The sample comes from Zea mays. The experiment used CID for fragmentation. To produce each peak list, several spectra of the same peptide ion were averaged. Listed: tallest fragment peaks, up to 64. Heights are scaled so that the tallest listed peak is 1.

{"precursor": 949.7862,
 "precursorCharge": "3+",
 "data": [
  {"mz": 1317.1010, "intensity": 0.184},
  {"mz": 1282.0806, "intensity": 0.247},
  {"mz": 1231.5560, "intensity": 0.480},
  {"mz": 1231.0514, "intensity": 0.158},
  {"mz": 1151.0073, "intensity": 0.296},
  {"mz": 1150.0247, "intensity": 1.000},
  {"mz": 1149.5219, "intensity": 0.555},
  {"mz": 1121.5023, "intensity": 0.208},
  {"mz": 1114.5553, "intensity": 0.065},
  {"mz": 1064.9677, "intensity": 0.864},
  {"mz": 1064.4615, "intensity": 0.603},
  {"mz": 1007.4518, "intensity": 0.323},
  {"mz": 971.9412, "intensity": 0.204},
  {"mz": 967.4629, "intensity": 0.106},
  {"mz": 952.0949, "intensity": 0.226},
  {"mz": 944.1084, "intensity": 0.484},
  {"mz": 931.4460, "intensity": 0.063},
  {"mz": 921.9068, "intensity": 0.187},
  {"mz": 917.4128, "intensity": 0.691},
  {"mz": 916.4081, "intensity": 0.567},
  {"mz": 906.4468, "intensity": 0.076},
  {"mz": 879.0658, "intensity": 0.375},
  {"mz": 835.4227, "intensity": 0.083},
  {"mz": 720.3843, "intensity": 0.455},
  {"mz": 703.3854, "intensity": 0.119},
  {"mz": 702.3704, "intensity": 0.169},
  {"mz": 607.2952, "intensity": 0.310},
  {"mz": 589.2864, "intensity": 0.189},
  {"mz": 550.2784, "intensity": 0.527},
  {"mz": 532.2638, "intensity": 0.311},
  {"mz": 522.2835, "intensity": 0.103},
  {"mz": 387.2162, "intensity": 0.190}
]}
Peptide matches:
1. TLATYGIN(deam)AVC(cam)THLGC(cam)VVPWN(deam)GAENK (favoured, 65%)
2. TLATYGIN(deam)AVC(cam)THLGC(cam)VVPWNGAEN(deam)K (outside chance, 15%)
3. TLATYGINAVC(cam)THLGC(cam)VVPWN(deam)GAEN(deam)K (outside chance, 5%)
Localization is not certain.
Fragment annotation, taking the likeliest candidate: 1150.0247: y(21)(2+) iso1, 1064.9677: y(19)(2+) iso1, 1064.4615: y(19)(2+), 916.4081: y(8), 1149.5219: y(21)(2+), 550.2784: b(5), 944.1084: parent-NH3(3+), 720.3843: b(7), 532.2638: b(5)-H2O, 607.2952: b(6), 387.2162: b(4), 589.2864: b(6)-H2O, 921.9068: y(16)(2+), 1317.1010: y(24)(2+), 702.3704: b(7)-H2O, 1231.0514: y(22)(2+), 703.3854: b(7)-H2O iso1, 522.2835: a(5), 835.4227: b(8), 906.4468: b(9), 1114.5553: y(10)